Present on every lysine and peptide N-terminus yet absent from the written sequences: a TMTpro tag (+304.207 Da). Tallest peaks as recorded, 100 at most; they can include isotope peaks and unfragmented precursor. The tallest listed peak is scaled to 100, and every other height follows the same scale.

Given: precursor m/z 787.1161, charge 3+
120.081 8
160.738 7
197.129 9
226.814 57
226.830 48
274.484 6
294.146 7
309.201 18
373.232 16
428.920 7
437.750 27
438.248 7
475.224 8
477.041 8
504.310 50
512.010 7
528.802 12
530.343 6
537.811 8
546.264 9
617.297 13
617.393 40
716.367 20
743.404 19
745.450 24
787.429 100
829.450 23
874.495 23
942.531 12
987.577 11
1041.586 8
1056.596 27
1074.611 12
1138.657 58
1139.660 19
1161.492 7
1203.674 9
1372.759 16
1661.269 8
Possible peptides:
  GAALQELSFPVLIVAAANDR: confident, 99%
Mods: only the fixed ones | Matched intensity: 51% | Bonds covered: 13 of 19 | Organism: Bdellovibrio bacteriovorus | Precursor neutral mass: 2358.326 Da | Order not shown by the fragments: G1-A3, P10-V11, A17-R20
Ions assigned: [(120.081, "imm. F"), (197.129, "internal PV"), (475.224, "y4"), (504.310, "b3"), (546.264, "y5"), (617.297, "y6"), (617.393, "b4"), (716.367, "y7"), (745.450, "b5"), (829.450, "y8"), (874.495, "b6"), (942.531, "y9"), (987.577, "b7"), (1056.596, "b8-H2O"), (1074.611, "b8"), (1138.657, "y11"), (1139.660, "y11 isotope"), (1203.674, "b9-H2O"), (1372.759, "y13")]

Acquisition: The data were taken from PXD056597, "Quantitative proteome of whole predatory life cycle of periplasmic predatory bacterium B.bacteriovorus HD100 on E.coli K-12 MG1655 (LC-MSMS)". The sample comes from Bdellovibrio bacteriovorus HD100. Sample details: strain: HD100 and K-12 MG1655; material: cell pellet; genotype: wild type; medium: Ca/HEPES buffer. The digest was prepared with trypsin. Which instrument? Orbitrap Fusion Lumos.